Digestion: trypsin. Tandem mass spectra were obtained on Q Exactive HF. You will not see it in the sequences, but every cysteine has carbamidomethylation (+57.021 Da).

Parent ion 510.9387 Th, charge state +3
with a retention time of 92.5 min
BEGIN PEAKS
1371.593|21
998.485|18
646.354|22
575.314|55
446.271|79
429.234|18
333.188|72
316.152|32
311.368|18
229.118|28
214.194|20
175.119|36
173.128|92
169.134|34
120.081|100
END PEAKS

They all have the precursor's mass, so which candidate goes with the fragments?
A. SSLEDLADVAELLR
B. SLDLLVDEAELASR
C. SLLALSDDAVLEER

B = SLDLLVDEAELASR.

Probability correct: 99%
Fragment assignments:
175.119 → y1 +R
333.188 → y3 +AS
446.271 → y4 +L
575.314 → y5 +E
646.354 → y6 +A
316.152 → b3 +SLD
429.234 → b4 +L
173.128 → a2
229.118 → internal LD